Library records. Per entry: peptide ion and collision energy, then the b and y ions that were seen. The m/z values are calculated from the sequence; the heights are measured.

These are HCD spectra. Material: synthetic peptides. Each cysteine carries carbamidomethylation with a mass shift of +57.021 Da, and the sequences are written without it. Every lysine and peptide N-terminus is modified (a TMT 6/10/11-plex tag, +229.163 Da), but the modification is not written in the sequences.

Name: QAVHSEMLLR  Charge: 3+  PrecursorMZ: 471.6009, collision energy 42
175.119,0.42 y1
288.203,0.05 y2
333.200,0.09 b4²⁺
358.229,0.63 b1
376.716,0.06 b5²⁺
429.266,1.00 b2
441.238,0.09 b6²⁺
528.334,0.52 b3
532.328,0.17 y4
661.370,0.08 y5
748.402,0.25 y6
885.461,0.05 y7

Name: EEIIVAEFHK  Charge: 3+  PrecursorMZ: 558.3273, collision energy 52
257.171,0.26 y2²⁺
359.213,0.31 b1
376.276,0.49 y1
488.255,1.00 b2
513.335,0.11 y2
601.339,0.48 b3
660.403,0.02 y3
714.424,0.20 b4
813.492,0.04 b5
884.529,0.01 b6

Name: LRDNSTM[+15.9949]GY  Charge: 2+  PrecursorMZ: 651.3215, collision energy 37
182.081,1.00 y1
239.103,0.86 y2
343.254,0.20 b1
364.716,0.34 b4²⁺
386.138,0.18 y3
408.232,0.23 b5²⁺
458.756,1.00 b6²⁺
487.186,0.04 y4
499.355,0.12 b2
532.274,0.36 b7²⁺
560.785,0.21 b8²⁺
614.382,0.52 b3
728.425,0.16 b4
815.457,0.21 b5
916.505,0.45 b6
1120.562,0.04 b8

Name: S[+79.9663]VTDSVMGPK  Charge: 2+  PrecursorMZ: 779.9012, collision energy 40
376.276,0.95 y1
397.169,0.28 b1
473.328,1.00 y2
530.350,0.94 y3
661.390,0.59 y4
760.459,0.14 y5
847.491,0.31 y6
1063.566,0.12 y8

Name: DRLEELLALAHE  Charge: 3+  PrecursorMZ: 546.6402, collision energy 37
148.060,0.02 y1
251.153,0.03 b2²⁺
285.119,0.40 y2
345.197,0.02 b1
356.156,0.06 y3
372.216,0.04 b4²⁺
436.737,0.12 b5²⁺
469.241,0.01 y4
493.279,0.12 b6²⁺
540.278,0.03 y5
549.821,0.40 b7²⁺
585.340,1.00 b8²⁺
641.882,0.52 b9²⁺
653.362,0.02 y6
677.401,0.29 b10²⁺
743.425,0.03 b4
872.468,0.01 b5
985.552,0.02 b6
1098.636,0.02 b7
1169.673,0.08 b8

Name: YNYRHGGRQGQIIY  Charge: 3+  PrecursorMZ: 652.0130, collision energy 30
182.081,0.31 y1
295.165,0.34 y2
413.724,1.00 b4²⁺
507.276,0.19 b2
564.799,0.16 y10²⁺
617.326,0.17 b8²⁺
670.340,0.09 b3
709.866,0.10 b10²⁺
773.895,0.12 b11²⁺
830.437,0.19 b12²⁺
991.532,0.14 y9
1128.591,0.31 y10

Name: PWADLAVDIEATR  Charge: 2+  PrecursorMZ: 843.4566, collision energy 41
175.119,0.44 y1
276.167,0.07 y2
327.223,0.03 b1
347.204,0.41 y3
476.246,0.09 y4
513.302,0.23 b2
584.339,0.14 b3
589.330,1.00 y5
699.366,0.65 b4
704.357,0.08 y6
803.426,0.05 y7
812.450,0.26 b5
874.463,0.08 y8
883.488,0.30 b6
982.556,0.06 b7
987.547,0.35 y9
1097.583,0.28 b8
1102.574,0.06 y10
1173.611,0.07 y11
1210.667,0.03 b9
1359.690,0.05 y12
1511.794,0.02 b12